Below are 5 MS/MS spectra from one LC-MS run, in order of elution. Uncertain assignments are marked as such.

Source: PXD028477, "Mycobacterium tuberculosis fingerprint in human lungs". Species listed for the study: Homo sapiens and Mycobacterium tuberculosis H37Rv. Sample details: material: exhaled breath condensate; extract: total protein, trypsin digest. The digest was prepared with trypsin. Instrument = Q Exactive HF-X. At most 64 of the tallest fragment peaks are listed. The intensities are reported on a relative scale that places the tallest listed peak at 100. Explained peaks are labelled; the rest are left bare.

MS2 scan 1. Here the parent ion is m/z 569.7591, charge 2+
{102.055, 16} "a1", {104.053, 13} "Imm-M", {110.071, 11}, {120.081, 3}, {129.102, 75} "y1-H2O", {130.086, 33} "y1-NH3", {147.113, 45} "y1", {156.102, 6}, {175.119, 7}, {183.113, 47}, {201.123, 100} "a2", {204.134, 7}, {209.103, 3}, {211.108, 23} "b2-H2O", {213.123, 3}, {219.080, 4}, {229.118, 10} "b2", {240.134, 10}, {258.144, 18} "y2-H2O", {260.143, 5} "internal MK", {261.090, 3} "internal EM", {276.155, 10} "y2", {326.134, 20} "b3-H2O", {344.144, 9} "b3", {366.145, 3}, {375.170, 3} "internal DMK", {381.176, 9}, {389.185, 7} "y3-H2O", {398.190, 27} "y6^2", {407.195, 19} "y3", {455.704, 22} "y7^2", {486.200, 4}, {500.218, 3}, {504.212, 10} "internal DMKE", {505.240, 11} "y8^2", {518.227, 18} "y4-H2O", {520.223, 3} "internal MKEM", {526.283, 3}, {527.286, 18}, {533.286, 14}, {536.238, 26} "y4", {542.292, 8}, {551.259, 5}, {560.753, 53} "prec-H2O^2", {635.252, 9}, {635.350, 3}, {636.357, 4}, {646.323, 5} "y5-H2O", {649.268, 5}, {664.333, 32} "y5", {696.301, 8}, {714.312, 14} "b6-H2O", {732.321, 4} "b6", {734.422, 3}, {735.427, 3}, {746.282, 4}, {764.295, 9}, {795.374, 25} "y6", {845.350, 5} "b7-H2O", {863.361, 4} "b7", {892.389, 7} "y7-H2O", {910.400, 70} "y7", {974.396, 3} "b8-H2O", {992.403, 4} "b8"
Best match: EVDMKEMEK (99%)
PTMs: none; Theoretical neutral mass: 1137.5046 Da; Error: -0.8 ppm; Cleavages seen: 8 of 8; From protein: Inter-alpha-trypsin inhibitor heavy chain H3 (ITIH3, Q06033); Residues: 533-541; Organism: Homo sapiens; Precursor neutral mass: 1137.504 Da; Termini: one end was not made by the enzyme

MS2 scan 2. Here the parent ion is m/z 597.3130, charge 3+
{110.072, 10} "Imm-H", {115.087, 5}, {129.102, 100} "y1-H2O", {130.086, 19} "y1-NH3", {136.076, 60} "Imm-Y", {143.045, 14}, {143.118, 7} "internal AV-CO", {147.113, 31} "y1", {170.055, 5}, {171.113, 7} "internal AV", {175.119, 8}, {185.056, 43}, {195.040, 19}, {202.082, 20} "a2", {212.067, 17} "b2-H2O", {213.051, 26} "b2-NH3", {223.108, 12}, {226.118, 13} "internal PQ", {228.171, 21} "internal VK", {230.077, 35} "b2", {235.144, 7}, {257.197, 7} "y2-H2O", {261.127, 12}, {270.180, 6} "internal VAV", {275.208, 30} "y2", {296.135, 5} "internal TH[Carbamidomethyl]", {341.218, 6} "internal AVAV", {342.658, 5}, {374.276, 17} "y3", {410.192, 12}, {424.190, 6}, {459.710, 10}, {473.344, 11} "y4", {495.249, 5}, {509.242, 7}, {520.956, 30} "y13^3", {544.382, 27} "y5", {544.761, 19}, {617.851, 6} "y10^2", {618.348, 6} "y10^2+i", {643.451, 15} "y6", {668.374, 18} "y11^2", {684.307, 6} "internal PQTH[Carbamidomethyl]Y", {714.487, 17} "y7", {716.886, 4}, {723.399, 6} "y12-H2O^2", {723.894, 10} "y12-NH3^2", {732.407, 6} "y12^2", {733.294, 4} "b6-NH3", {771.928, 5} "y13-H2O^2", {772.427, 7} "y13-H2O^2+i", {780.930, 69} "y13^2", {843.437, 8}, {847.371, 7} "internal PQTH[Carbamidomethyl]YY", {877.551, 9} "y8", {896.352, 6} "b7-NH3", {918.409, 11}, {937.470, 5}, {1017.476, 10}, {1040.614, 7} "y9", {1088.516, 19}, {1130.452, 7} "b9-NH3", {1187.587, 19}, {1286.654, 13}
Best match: DNPQTH[Carbamidomethyl]YYAVAVVKK (90%)
PTMs: carbamidomethylation on H6; Theoretical neutral mass: 1788.9159 Da; Error: +0.7 ppm; Cleavages seen: 13 of 14; From protein: Serotransferrin (TF, Q29443); Residues: 107-121; Organism: Bos taurus; Precursor neutral mass: 1788.917 Da

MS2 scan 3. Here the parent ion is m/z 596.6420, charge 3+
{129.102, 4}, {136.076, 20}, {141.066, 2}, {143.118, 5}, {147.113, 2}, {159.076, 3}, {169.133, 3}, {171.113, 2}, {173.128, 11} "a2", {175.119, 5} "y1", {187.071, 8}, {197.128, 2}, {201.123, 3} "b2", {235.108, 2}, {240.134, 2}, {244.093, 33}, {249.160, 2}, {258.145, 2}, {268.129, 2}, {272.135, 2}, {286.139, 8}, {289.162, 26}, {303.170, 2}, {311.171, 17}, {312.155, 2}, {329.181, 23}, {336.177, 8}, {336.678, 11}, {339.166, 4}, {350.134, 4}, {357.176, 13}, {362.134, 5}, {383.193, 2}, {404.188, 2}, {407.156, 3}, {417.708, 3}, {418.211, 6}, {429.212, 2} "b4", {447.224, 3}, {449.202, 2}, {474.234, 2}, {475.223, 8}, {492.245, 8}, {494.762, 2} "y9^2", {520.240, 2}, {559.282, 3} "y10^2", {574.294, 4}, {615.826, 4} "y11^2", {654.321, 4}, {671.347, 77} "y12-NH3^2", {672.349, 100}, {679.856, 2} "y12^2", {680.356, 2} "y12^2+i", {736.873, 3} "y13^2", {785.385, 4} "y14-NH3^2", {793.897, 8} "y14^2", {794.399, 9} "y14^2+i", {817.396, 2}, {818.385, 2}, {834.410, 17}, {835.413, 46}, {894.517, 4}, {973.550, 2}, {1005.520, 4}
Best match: SLNNQIESIRSPEGSR isolated at M+1 (45%); alternatively SLNNQIESLRSPEGSR isolated at M+1 (45%)
The I/L forms fit the peaks equally well.
Precursor neutral mass: 1786.904 Da (M+1 peak)

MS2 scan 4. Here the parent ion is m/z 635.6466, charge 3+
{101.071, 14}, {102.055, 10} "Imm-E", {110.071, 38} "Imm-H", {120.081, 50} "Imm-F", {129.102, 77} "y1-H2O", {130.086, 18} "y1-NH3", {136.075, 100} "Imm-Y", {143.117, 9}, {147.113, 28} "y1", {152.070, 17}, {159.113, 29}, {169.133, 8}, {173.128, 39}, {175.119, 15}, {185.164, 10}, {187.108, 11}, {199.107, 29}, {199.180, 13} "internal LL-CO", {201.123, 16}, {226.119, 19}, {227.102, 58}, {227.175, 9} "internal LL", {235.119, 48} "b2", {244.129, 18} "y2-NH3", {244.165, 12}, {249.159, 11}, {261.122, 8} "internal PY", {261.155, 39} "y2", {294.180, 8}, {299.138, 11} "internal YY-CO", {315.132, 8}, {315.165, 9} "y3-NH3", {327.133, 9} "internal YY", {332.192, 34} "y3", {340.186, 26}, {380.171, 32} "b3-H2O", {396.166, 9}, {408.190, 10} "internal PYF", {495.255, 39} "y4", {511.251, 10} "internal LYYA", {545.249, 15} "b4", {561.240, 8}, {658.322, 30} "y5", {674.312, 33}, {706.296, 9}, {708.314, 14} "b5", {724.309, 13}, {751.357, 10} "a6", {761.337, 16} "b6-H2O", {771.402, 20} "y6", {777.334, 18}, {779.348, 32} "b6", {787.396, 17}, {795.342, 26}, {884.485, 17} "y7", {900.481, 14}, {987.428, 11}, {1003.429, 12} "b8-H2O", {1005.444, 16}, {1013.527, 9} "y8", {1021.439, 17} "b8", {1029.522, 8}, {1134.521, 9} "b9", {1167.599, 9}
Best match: HPYFYAP[Oxidation]ELLYYANK (45%); alternatively another sequence or form (55%)
Precursor neutral mass: 1903.918 Da

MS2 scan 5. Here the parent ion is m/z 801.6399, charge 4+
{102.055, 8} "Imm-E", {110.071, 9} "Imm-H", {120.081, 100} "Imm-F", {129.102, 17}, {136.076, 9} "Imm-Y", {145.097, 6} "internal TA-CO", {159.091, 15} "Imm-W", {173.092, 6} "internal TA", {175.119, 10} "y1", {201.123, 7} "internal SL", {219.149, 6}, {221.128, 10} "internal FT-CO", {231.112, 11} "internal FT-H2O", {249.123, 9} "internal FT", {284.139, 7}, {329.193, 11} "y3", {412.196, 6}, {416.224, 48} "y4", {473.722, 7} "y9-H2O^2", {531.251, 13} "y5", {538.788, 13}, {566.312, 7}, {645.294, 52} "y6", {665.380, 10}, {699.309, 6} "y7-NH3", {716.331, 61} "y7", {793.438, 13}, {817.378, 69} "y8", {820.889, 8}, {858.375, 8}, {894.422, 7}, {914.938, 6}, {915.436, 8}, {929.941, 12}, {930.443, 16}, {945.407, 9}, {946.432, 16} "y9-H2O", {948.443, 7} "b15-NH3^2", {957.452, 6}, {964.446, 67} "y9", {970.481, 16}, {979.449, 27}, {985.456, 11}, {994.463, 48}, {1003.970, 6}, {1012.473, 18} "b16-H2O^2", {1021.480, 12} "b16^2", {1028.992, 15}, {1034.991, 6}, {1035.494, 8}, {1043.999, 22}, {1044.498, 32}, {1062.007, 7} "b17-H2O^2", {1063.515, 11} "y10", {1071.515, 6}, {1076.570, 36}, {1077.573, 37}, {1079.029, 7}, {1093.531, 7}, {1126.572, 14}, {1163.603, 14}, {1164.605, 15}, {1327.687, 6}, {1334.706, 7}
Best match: SYWK[Hex]SLGISPFHEFAEVVFTANDSGPR (40%); alternatively another sequence or form (60%)
Precursor neutral mass: 3202.530 Da